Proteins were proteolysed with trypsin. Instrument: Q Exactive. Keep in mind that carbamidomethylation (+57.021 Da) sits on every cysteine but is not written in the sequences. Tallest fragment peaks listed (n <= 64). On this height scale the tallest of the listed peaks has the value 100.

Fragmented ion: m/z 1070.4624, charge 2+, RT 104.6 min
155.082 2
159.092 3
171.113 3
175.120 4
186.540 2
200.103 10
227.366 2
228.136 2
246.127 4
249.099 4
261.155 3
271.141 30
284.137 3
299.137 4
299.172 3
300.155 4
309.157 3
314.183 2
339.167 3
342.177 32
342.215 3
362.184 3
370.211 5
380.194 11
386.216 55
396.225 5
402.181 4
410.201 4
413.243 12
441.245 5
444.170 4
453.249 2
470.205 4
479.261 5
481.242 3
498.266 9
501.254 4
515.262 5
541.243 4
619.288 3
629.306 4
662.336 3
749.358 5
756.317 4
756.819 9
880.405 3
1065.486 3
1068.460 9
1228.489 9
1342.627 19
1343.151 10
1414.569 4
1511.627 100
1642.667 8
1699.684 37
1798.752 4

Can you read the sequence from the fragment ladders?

Precursor at m/z 1070.4624 and 2+, hence neutral mass 2138.910 Da.

y series, read from the C-terminus, beginning at water plus a proton (19.018):
y1 175.120: +156.102 = R
y? 386.216: +211.096 = possibly N + P
y? 515.262: +129.046 = E
y? 662.336: +147.074 = F
y? 749.358: +87.022 = S
y? 880.405: +131.047 = M
y? 1068.460: +188.055 = possibly G + M
y? 1228.489: +160.029 = C(+57.02)
y? 1414.569: +186.080 = W
y? 1511.627: +97.058 = P
y? 1642.667: +131.040 = M
y? 1699.684: +57.017 = G
y? 1798.752: +99.068 = V
From the final y ion to the full peptide (MH+): 341.17 = a gap that this step does not resolve

From a start of one proton (1.007), the b ions read from the N-terminal end:
b? 271.141: +270.134 = possibly N + R
b? 342.177: +71.036 = A
b? 441.245: +99.068 = V
b? 498.266: +57.021 = G
b? 629.306: +131.040 = M

Combined: [270.134 Da]AVGMPWC[188.055 Da]MSFE[211.096 Da]R. These steps give only the mass of each gap.

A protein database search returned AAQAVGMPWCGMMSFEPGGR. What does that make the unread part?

The gap of 270.134 is AAQ, calculated 270.133.
The gap of 188.055 is GM, calculated 188.062.
The gap of 211.096 is PGG, calculated 211.096.
The peptide's calculated mass is 2138.916 Da.

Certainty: very strong
Peak assignments:
y1 175.120
y4 386.216
y5 515.262
y6 662.336
y7 749.358
y8 880.405
y10 1068.460
y11 1228.489
y12 1414.569
y13 1511.627
y13^2 756.317
y14 1642.667
y15 1699.684
y16 1798.752
b3 271.141
b4 342.177
b5 441.245
b6 498.266
b7 629.306
b6-NH3 481.242
a4 314.183
int. PG 155.082
int. AV 171.113
int. AQ 200.103
int. AVG 228.136
int. PW 284.137
int. QAV 299.172
int. AQAV 370.211
int. PWC 444.170
W immonium 159.092